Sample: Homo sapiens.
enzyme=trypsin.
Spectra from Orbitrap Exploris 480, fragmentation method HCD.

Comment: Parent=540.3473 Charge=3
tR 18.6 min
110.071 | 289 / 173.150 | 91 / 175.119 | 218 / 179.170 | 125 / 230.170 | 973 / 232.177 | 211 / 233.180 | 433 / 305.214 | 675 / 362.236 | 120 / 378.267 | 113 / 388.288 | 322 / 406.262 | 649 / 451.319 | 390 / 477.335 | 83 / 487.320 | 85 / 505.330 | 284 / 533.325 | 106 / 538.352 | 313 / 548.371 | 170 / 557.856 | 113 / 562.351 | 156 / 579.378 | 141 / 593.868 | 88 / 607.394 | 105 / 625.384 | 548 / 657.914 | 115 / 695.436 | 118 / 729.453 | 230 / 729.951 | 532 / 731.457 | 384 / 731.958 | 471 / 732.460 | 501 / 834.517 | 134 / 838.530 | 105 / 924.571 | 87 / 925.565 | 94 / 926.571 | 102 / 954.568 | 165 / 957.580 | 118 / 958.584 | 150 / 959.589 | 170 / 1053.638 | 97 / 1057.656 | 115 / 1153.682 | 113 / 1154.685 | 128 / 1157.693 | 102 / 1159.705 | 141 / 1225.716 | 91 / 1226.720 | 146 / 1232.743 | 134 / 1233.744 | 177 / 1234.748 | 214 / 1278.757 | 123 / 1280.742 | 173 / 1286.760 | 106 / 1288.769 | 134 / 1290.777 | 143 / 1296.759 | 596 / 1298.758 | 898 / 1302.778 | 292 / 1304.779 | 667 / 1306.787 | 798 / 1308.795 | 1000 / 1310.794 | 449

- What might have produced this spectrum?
  (tmtpro)-TVGK(tmtpro)SSK(tmtpro) [high, 99%]

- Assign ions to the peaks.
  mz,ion
305.21,tag ion
378.27,a(1)
406.26,b(1)
451.32,y(1)
477.34,a(2)
487.32,b(2)-18
505.33,b(2)
538.35,y(2)
557.86,y(5)(2+)
562.35,b(3)
607.39,y(6)(2+)
625.38,y(3)

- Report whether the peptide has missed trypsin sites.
  The count is 1, after K4.